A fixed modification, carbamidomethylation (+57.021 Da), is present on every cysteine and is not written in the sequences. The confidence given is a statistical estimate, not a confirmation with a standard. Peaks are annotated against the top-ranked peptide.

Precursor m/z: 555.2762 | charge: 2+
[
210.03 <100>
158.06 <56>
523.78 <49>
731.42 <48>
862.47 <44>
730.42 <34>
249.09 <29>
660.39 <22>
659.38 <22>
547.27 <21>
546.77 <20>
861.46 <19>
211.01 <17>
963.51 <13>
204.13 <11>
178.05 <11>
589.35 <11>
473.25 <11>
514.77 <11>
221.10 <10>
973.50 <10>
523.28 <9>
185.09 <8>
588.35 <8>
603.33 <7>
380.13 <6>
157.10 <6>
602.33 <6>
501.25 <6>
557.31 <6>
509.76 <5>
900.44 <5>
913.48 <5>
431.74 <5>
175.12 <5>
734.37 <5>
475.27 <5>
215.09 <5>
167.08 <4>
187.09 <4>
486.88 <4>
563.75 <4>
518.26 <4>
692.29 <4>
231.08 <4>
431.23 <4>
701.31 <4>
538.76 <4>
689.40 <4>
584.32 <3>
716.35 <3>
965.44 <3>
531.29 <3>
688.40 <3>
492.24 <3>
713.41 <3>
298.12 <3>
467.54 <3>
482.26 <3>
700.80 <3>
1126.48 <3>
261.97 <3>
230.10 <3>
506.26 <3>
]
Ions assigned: y4 = 475.27, y5 = 588.35, y6 = 659.38, y7 = 730.42, y8 = 861.46, y8^2+ = 431.23, b2 = 249.09, b3 = 380.13, b2-CH4SO = 185.09, b2-H2O = 231.08, a2 = 221.10, prec-CH4SO^2+ = 523.28
Sequences that fit:
1. M(ox)TMAALRGDK - very high
Calculated monoisotopic mass: 1108.5369 Da
Mass error: +0.9 ppm
Intensity explained: 21%
Backbone bonds with an ion: 5 of 9
Protein: NmrA-like domain-containing protein (CHLRE_02g142146v5, A8JDK2)
Precursor neutral mass: 1108.538 Da
Residues whose order the peaks leave open: M1-T2, R7-K10

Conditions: The material is from Chlamydomonas reinhardtii. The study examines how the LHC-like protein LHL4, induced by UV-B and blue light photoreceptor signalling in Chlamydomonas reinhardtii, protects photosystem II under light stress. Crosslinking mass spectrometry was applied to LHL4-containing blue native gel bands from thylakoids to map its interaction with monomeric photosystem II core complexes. Proteins were subjected to digestion with trypsin. MS/MS acquired on Orbitrap Exploris 480.